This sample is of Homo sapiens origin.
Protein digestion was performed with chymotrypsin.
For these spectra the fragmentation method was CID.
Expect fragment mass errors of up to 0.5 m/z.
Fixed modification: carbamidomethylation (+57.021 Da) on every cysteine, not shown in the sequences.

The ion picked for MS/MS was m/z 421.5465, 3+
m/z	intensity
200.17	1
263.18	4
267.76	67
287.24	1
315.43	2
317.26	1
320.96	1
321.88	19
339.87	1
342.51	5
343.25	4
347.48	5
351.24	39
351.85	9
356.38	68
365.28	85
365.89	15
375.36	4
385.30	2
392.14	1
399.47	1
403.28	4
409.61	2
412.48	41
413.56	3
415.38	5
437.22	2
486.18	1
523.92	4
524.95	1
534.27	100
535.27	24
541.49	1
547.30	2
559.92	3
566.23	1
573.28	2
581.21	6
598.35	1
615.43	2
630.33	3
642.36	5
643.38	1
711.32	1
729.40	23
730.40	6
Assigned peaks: 534.27 -> y4+, 365.28 -> b8++, 356.38 -> b8-H2O++, 267.76 -> y4++, 535.27 -> y4+ iso1, 729.40 -> b8+, 730.40 -> b8+ iso1, 630.33 -> b7+, 559.92 -> y10++
Suggested sequence: GSNRASGVPDRF
Reliability: very strong, 99%
Lower-ranked matches: none
Chemical formula: C52H83N19O18 | Theoretical neutral mass: 1261.6163 Da | Mass error: +1.0 ppm | Intensity explained: 65% | Bonds covered: 3 of 11 | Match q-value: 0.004 | From protein: Immunoglobulin kappa variable 2D-28 (IGKV2D-28, P01615) | Species: Homo sapiens | Observed mass: 1261.618 Da | Residues whose order the peaks leave open: G1-S2, N3-G7, P9-F12